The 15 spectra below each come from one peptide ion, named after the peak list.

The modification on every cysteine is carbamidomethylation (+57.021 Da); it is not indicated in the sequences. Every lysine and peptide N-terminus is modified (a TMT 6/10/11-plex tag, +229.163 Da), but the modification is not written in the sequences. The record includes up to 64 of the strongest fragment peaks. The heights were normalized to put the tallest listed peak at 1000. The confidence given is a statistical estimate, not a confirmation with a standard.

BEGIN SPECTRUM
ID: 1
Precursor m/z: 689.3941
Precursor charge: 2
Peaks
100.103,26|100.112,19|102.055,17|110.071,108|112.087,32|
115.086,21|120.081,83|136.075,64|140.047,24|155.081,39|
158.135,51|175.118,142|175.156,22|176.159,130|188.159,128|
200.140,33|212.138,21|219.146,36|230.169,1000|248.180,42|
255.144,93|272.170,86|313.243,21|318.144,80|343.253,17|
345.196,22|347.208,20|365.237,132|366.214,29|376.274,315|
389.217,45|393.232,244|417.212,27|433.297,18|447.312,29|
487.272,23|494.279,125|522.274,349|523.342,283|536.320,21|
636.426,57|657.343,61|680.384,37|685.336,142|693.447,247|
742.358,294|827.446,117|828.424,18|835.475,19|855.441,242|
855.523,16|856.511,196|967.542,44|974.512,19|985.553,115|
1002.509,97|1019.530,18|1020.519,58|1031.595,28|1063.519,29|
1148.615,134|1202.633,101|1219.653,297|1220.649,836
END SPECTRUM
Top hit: YEYGIFK [99%]
Assigned peaks:
- immonium E, 102.055
- immonium F, 120.081
- immonium Y, 136.075
- cleaved tag, 230.169
- a1, 365.237
- y1, 376.274
- b1, 393.232
- a2, 494.279
- b2, 522.274
- y2, 523.342
- y3, 636.426
- a3, 657.343
- prec-H2O^2+, 680.384
- b3, 685.336
- y4, 693.447
- b4, 742.358
- a5, 827.446
- b5, 855.441
- y5, 856.511
- y6-H2O, 967.542
- a6, 974.512
- y6, 985.553
- b6, 1002.509

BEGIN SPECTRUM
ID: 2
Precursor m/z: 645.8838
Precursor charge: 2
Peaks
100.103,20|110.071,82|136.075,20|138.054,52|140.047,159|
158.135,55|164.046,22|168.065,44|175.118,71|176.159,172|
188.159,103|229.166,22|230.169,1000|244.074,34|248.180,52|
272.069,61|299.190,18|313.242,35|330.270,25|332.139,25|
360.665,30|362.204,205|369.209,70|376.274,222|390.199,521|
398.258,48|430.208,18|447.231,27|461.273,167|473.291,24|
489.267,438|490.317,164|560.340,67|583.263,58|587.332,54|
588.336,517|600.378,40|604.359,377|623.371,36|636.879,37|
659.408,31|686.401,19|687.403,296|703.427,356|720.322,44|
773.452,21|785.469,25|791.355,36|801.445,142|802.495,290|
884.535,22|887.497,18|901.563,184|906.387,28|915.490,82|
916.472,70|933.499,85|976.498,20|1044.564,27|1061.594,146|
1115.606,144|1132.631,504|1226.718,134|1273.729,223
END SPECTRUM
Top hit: CVVVNNK [99%]
Assigned peaks:
- cleaved tag, 230.169
- a1, 362.204
- y1, 376.274
- b1, 390.199
- a2, 461.273
- y2-NH3, 473.291
- b2, 489.267
- y2, 490.317
- a3, 560.340
- y3-NH3, 587.332
- b3, 588.336
- y3, 604.359
- prec-H2O^2+, 636.879
- a4, 659.408
- y4-NH3, 686.401
- b4, 687.403
- y4, 703.427
- a5, 773.452
- y5-NH3, 785.469
- b5, 801.445
- y5, 802.495
- y6-NH3, 884.535
- a6, 887.497
- y6, 901.563
- b6, 915.490

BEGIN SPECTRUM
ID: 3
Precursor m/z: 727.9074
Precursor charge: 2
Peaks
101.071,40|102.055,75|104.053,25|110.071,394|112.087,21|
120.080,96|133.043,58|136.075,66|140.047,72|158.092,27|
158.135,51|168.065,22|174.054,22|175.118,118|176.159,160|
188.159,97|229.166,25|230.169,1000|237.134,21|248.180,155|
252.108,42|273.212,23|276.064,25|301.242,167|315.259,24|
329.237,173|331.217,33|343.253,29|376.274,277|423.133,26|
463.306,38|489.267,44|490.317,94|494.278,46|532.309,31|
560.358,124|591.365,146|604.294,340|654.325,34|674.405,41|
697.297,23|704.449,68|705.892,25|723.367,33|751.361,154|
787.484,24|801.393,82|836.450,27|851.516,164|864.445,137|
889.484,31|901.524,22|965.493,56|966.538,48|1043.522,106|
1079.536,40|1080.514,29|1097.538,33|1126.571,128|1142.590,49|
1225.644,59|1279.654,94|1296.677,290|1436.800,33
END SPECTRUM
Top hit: VCDFITNK [99%]
Assigned peaks:
- immonium F, 120.080
- immonium C(cam), 133.043
- cleaved tag, 230.169
- a1, 301.242
- b1, 329.237
- y1, 376.274
- internal-CDF, 423.133
- b2, 489.267
- y2, 490.317
- y3, 591.365
- b3, 604.294
- y4, 704.449
- a4, 723.367
- b4, 751.361
- a5, 836.450
- y5, 851.516
- b5, 864.445
- b6, 965.493
- y6, 966.538
- b7, 1079.536
- y7, 1126.571

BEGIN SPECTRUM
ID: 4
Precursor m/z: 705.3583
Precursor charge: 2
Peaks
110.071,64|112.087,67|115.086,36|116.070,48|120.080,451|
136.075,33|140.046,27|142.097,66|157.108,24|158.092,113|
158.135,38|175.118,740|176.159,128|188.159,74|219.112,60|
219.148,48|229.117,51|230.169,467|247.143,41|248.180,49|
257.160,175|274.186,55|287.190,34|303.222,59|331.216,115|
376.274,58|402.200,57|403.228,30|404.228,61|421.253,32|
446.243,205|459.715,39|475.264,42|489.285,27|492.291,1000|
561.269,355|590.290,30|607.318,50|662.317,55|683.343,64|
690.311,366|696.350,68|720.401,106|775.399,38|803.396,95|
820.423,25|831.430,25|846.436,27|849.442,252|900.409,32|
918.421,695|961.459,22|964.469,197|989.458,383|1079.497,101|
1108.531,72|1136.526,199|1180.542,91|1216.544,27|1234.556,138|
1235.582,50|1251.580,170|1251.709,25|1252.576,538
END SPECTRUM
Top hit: TDDEIDAFVR [99%]
Assigned peaks:
- immonium R-NH3, 112.087
- immonium F, 120.080
- y1-H2O, 157.108
- y1-NH3, 158.092
- y1, 175.118
- internal-AF, 219.112
- internal-FV-CO, 219.148
- internal-ID, 229.117
- cleaved tag, 230.169
- internal-FV, 247.143
- y2-NH3, 257.160
- y2, 274.186
- a1, 303.222
- b1, 331.216
- y3-NH3, 404.228
- y3, 421.253
- b2, 446.243
- y4-NH3, 475.264
- y4, 492.291
- b3, 561.269
- y5-NH3, 590.290
- y5, 607.318
- a4, 662.317
- b4, 690.311
- prec-H2O^2+, 696.350
- y6, 720.401
- a5, 775.399
- b5, 803.396
- y7-H2O, 831.430
- y7, 849.442
- b6-H2O, 900.409
- b6, 918.421
- a7, 961.459
- y8, 964.469
- b7, 989.458
- y9, 1079.497
- a8, 1108.531
- b8, 1136.526

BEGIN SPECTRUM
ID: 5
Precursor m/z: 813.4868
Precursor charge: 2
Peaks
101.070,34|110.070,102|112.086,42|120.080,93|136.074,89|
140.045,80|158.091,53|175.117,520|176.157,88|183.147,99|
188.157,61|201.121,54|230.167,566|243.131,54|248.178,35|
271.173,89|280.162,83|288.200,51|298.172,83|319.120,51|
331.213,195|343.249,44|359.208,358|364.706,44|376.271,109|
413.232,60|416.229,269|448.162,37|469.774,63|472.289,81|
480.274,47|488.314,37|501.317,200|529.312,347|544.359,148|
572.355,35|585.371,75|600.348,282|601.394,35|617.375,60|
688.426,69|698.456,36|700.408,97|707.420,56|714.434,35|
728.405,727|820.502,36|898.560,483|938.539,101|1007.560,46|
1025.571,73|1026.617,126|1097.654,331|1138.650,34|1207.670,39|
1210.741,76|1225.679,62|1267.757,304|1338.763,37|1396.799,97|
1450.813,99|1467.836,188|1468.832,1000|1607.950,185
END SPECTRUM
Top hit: EGIAQPISLSLLR [99%]
Assigned peaks:
- immonium Q, 101.070
- immonium R-NH3, 112.086
- y1-NH3, 158.091
- y1, 175.117
- internal-IS, 201.121
- cleaved tag, 230.167
- y2-NH3, 271.173
- internal-PIS-H2O, 280.162
- y2, 288.200
- internal-PIS, 298.172
- a1, 331.213
- b1, 359.208
- b2, 416.229
- y4, 488.314
- a3, 501.317
- b3, 529.312
- a4, 572.355
- b4, 600.348
- y5, 601.394
- y6, 688.426
- a5, 700.408
- b5, 728.405
- y8, 898.560
- b7, 938.539
- b8-H2O, 1007.560
- b8, 1025.571
- y9, 1026.617
- y10, 1097.654
- b9, 1138.650
- b10-H2O, 1207.670
- y11, 1210.741
- b10, 1225.679
- y12, 1267.757
- b11, 1338.763

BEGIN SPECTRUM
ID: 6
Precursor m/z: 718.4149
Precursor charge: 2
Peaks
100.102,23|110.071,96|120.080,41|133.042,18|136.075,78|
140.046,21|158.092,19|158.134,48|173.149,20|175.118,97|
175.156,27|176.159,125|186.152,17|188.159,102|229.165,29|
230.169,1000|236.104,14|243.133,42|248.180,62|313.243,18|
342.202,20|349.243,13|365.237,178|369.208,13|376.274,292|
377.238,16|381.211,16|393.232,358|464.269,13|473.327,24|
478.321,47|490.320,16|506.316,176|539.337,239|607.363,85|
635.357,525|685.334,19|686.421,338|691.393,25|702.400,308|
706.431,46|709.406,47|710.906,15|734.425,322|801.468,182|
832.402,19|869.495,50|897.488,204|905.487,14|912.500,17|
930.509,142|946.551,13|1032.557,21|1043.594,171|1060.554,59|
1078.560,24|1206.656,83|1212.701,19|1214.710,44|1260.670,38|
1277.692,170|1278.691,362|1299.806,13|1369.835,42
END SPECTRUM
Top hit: YLEVYYK [99%]
Assigned peaks:
- immonium Y, 136.075
- cleaved tag, 230.169
- internal-LE, 243.133
- internal-LEV, 342.202
- a1, 365.237
- y1, 376.274
- b1, 393.232
- a2, 478.321
- b2, 506.316
- y2, 539.337
- a3, 607.363
- b3, 635.357
- y3, 702.400
- a4, 706.431
- prec-H2O^2+, 709.406
- b4, 734.425
- y4, 801.468
- a5, 869.495
- b5, 897.488
- y5-H2O, 912.500
- y5, 930.509
- a6, 1032.557
- y6, 1043.594
- b6, 1060.554

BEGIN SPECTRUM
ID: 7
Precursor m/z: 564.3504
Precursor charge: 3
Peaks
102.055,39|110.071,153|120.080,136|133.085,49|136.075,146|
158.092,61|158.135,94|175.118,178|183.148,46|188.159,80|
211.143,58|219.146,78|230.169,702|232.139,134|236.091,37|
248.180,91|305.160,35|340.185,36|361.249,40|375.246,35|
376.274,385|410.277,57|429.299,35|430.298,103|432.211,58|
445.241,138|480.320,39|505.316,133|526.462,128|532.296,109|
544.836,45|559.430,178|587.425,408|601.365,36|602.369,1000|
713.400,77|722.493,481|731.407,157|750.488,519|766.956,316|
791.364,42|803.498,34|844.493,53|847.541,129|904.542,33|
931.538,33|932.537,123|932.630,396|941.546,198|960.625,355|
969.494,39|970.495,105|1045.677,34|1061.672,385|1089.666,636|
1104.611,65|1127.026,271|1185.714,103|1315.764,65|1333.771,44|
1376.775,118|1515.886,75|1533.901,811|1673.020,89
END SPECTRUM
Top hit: KYPLEPEK [99%]
Assigned peaks:
- immonium E, 102.055
- immonium Y, 136.075
- internal-PL-CO, 183.148
- internal-PL, 211.143
- cleaved tag, 230.169
- internal-PLE, 340.185
- y1, 376.274
- y2, 505.316
- a1, 559.430
- b1, 587.425
- y3, 602.369
- y4-H2O, 713.400
- a2, 722.493
- y4, 731.407
- b2, 750.488
- y5, 844.493
- b3, 847.541
- a4, 932.630
- y6, 941.546
- b4, 960.625
- a5, 1061.672
- b5, 1089.666
- y7, 1104.611
- b7, 1315.764

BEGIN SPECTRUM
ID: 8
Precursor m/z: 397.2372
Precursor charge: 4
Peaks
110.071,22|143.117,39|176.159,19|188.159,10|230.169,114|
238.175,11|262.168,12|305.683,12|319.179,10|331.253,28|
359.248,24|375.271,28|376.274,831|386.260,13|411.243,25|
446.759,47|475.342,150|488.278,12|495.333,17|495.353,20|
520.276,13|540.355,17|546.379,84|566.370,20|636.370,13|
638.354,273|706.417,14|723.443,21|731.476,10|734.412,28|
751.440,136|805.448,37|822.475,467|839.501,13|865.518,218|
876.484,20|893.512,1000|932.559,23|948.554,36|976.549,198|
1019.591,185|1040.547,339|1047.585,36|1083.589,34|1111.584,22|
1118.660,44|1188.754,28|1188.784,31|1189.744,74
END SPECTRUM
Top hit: RHDLAAM[Oxidation]AVK [99%]
Assigned peaks:
- immonium H, 110.071
- cleaved tag, 230.169
- y2^2+, 238.175
- b2^2+, 262.168
- y1-NH3, 359.248
- y1, 376.274
- y2, 475.342
- a2, 495.333
- y3, 546.379
- b3, 638.354
- a4, 723.443
- b4-NH3, 734.412
- b4, 751.440
- b5-NH3, 805.448
- b5, 822.475
- a6, 865.518
- b6-NH3, 876.484
- b6, 893.512
- b7-CH4SO, 976.549
- b7, 1040.547
- b8-CH4SO, 1047.585
- a8, 1083.589
- b8, 1111.584

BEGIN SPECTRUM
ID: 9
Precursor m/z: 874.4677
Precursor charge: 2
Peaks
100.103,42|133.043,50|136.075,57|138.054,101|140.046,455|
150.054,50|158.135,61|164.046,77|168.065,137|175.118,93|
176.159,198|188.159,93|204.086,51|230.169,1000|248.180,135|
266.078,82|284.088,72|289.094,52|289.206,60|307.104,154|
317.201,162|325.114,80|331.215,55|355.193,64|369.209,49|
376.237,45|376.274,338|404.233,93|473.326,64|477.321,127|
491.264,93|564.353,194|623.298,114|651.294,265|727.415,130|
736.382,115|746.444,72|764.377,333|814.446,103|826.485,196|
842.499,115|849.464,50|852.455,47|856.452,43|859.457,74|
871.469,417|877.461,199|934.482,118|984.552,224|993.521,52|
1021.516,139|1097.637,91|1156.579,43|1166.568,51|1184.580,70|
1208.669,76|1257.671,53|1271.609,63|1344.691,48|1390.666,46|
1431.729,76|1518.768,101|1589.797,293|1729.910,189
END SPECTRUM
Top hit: SSSCLLGSYSTK [99%]
Assigned peaks:
- immonium C(cam), 133.043
- immonium Y, 136.075
- cleaved tag, 230.169
- a1, 289.206
- b1, 317.201
- a2, 376.237
- y1, 376.274
- b2, 404.233
- y2, 477.321
- b3, 491.264
- y3, 564.353
- a4, 623.298
- b4, 651.294
- y4, 727.415
- a5, 736.382
- b5, 764.377
- y5, 814.446
- a6, 849.464
- b6-H2O, 859.457
- y6, 871.469
- b6, 877.461
- b7, 934.482
- y7, 984.552
- a8, 993.521
- b8, 1021.516
- y8, 1097.637
- a9, 1156.579
- b9-H2O, 1166.568
- b9, 1184.580
- y9, 1257.671
- b10, 1271.609
- y10, 1344.691
- y11, 1431.729

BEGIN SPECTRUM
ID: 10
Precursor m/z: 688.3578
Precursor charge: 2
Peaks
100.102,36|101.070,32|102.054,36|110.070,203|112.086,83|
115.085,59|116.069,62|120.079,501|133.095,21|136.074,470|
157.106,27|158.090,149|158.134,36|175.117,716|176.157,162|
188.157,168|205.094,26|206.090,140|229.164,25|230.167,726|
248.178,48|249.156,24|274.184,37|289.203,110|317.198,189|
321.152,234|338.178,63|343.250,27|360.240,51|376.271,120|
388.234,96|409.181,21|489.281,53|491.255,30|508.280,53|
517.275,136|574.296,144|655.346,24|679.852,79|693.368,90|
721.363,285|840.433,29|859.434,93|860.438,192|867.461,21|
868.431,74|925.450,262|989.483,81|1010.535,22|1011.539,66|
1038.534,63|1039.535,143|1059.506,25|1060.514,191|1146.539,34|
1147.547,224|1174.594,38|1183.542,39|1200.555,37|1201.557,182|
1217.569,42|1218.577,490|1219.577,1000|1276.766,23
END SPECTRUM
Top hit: SAEGFFGLYR [99%]
Assigned peaks:
- immonium E, 102.054
- immonium R-NH3, 112.086
- immonium F, 120.079
- immonium Y, 136.074
- y1-H2O, 157.106
- y1-NH3, 158.090
- y1, 175.117
- internal-GF, 205.094
- cleaved tag, 230.167
- a1, 289.203
- b1, 317.198
- y2-NH3, 321.152
- y2, 338.178
- a2, 360.240
- b2, 388.234
- internal-GFFG, 409.181
- a3, 489.281
- y4-NH3, 491.255
- y4, 508.280
- b3, 517.275
- b4, 574.296
- y5, 655.346
- a5, 693.368
- b5, 721.363
- a6, 840.433
- y7, 859.434
- b6, 868.431
- b7, 925.450
- a8, 1010.535
- b8, 1038.534
- y9, 1059.506

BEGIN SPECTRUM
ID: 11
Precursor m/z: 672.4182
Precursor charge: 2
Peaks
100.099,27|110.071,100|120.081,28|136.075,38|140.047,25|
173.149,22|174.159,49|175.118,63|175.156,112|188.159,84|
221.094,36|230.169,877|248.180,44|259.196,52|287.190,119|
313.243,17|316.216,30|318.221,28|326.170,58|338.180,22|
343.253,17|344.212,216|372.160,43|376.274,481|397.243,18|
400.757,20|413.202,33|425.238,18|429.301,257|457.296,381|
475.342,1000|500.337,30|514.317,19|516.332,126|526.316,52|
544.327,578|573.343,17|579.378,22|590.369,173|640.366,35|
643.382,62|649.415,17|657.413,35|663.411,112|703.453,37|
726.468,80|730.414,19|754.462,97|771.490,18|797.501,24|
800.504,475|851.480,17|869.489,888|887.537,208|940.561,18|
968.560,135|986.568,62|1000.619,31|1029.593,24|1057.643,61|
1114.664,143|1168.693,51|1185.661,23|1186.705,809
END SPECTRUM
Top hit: GGLSPLDVK [99%]
Assigned peaks:
- cleaved tag, 230.169
- a1, 259.196
- b1, 287.190
- a2, 316.216
- internal-PLD, 326.170
- b2, 344.212
- y1, 376.274
- y5^2+, 400.757
- internal-SPLD, 413.202
- internal-PLDV, 425.238
- a3, 429.301
- b3, 457.296
- y2, 475.342
- a4, 516.332
- b4-H2O, 526.316
- b4, 544.327
- y3-NH3, 573.343
- y3, 590.369
- prec-H2O^2+, 663.411
- y4, 703.453
- a6, 726.468
- b6, 754.462
- y5, 800.504
- b7-H2O, 851.480
- b7, 869.489
- y6, 887.537
- a8, 940.561
- b8, 968.560
- y7, 1000.619
- y8, 1057.643

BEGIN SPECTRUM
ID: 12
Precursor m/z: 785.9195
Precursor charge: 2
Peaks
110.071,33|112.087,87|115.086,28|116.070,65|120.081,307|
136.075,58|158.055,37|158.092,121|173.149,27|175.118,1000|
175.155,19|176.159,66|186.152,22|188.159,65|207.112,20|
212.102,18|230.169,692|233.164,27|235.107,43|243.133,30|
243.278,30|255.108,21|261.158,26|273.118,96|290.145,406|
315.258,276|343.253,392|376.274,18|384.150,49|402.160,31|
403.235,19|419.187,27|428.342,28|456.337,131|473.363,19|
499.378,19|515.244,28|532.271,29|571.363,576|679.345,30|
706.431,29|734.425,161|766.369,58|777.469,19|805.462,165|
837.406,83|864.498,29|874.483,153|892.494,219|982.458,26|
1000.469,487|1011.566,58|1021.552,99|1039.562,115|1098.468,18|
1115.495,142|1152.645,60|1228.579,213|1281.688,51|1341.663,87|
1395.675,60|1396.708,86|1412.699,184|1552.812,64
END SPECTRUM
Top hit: LLDYASFLEDR [99%]
Assigned peaks:
- immonium R-NH3, 112.087
- immonium F, 120.081
- immonium Y, 136.075
- y1-NH3, 158.092
- y1, 175.118
- internal-YA-CO, 207.112
- cleaved tag, 230.169
- internal-FL-CO, 233.164
- internal-YA, 235.107
- internal-LE, 243.133
- internal-FL, 261.158
- y2-NH3, 273.118
- y2, 290.145
- a1, 315.258
- b1, 343.253
- y3-NH3, 402.160
- y3, 419.187
- a2, 428.342
- b2, 456.337
- y4-NH3, 515.244
- y4, 532.271
- b3, 571.363
- y5, 679.345
- a4, 706.431
- b4, 734.425
- y6, 766.369
- a5, 777.469
- b5, 805.462
- y7, 837.406
- a6, 864.498
- b6-H2O, 874.483
- b6, 892.494
- y8-H2O, 982.458
- y8, 1000.469
- a7, 1011.566
- b7-H2O, 1021.552
- b7, 1039.562
- y9-NH3, 1098.468
- y9, 1115.495
- b8, 1152.645
- y10, 1228.579
- b9, 1281.688
- b10, 1396.708

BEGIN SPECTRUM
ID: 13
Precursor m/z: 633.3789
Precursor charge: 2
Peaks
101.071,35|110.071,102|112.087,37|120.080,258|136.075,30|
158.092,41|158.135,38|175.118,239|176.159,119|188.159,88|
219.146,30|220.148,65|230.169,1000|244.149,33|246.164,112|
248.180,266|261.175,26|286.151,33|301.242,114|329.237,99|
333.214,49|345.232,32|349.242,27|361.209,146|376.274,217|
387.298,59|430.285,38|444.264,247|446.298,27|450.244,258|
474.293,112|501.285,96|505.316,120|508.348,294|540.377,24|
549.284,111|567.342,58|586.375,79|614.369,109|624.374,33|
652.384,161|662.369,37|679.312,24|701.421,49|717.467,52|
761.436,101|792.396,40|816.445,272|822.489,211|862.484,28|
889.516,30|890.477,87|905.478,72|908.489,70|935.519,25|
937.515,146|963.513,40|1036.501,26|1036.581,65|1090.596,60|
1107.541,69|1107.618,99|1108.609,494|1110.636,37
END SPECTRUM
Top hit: VDGIFEK [99%]
Assigned peaks:
- immonium F, 120.080
- cleaved tag, 230.169
- a1, 301.242
- b1, 329.237
- y1, 376.274
- b2, 444.264
- b3, 501.285
- y2, 505.316
- a4, 586.375
- b4, 614.369
- prec-H2O^2+, 624.374
- y3, 652.384
- b5, 761.436
- y5, 822.489
- a6, 862.484
- b6, 890.477
- y6, 937.515

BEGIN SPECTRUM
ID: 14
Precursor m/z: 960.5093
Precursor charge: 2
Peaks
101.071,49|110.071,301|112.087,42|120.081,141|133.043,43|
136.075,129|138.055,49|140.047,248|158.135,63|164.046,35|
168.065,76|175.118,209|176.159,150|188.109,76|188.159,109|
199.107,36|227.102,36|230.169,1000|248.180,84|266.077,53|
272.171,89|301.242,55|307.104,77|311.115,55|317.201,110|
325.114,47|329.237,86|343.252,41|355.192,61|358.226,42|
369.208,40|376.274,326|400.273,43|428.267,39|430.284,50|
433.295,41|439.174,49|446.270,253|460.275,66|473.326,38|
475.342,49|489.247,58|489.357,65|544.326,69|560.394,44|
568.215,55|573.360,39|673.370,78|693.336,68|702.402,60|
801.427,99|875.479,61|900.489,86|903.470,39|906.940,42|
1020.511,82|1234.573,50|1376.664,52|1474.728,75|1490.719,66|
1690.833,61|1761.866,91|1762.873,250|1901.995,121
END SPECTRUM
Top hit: SLNEQVSQMIDIASR [99%]
Assigned peaks:
- immonium Q, 101.071
- immonium R-NH3, 112.087
- y1, 175.118
- cleaved tag, 230.169
- b1, 317.201
- b2, 430.284
- y4, 446.270
- b3, 544.326
- b4, 673.370
- b5, 801.427
- b6, 900.489
- y9, 1020.511
- y12, 1376.664
- b11, 1474.728
- y13, 1490.719

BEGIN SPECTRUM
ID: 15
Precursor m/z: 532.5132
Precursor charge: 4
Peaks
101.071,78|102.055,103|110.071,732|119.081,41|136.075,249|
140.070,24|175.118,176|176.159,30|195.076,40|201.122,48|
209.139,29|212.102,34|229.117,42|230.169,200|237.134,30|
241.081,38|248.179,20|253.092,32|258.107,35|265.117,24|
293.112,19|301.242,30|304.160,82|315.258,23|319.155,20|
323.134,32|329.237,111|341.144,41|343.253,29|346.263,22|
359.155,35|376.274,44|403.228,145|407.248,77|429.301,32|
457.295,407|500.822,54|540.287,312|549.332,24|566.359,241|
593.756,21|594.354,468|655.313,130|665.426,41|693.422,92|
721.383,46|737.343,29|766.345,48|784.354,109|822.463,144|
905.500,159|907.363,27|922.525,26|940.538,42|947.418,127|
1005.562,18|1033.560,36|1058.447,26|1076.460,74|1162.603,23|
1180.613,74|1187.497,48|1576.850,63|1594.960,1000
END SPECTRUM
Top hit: VQHVETQEYEDHVER [99%]
Assigned peaks:
- immonium Q, 101.071
- immonium E, 102.055
- immonium H, 110.071
- immonium Y, 136.075
- y1, 175.118
- internal-VE-CO, 201.122
- internal-HV-CO, 209.139
- internal-VE, 229.117
- cleaved tag, 230.169
- internal-HV, 237.134
- internal-DH, 253.092
- internal-QE, 258.107
- internal-EY-CO, 265.117
- internal-EY, 293.112
- a1, 301.242
- y2, 304.160
- y5-H2O^2+, 319.155
- b1, 329.237
- internal-ETQ-H2O, 341.144
- internal-ETQ, 359.155
- y3, 403.228
- a2, 429.301
- b2, 457.295
- y4, 540.287
- a3, 566.359
- y9-H2O^2+, 593.756
- b3, 594.354
- y5, 655.313
- a4, 665.426
- b4, 693.422
- y6-H2O, 766.345
- y6, 784.354
- b5, 822.463
- b6-H2O, 905.500
- y7, 947.418
- b7-H2O, 1033.560
- y8-H2O, 1058.447
- y8, 1076.460
- b8-H2O, 1162.603
- b8, 1180.613
- y9-NH3, 1187.497

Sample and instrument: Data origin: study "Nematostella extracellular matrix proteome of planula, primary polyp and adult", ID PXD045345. The sample was obtained from Nematostella vectensis. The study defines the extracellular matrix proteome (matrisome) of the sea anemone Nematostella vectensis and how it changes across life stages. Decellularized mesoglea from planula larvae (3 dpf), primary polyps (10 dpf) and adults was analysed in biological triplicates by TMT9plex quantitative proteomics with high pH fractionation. The proteins underwent trypsin digestion. Acquired on Q Exactive.